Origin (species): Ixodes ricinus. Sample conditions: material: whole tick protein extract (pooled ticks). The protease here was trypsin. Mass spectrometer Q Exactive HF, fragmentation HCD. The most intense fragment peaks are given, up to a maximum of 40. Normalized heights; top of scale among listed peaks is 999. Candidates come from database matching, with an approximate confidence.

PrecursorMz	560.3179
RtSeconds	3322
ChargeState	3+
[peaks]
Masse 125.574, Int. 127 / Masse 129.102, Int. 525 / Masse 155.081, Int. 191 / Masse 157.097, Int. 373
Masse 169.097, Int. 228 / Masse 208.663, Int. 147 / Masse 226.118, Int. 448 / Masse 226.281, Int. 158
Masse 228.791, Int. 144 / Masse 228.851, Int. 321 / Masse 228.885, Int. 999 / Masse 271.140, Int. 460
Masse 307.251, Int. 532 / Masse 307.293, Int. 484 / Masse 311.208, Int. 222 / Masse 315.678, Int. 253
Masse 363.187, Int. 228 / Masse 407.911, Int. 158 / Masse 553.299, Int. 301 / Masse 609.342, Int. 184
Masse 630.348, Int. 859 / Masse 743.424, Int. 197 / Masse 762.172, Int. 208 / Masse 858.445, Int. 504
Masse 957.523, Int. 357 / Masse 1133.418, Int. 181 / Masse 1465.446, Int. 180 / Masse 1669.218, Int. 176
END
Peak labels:
363.187	y3
630.348	y6
315.678	y6 2+
743.424	y7
858.445	y8
957.523	y9
157.097	b2
271.140	b3
609.342	b7
129.102	a2
155.081	int PG
169.097	int PA
226.118	int PGA
553.299	int PGALVD
Suggested sequence: GVNLPGALVDLPAVSEK
Probability: 99%
Intensity explained: 56%
Bonds covered: 8 of 16
Neutral mass: 1677.932 Da
Residues the ladder does not order: G1-V2, L4-A7, P12-V14, S15-K17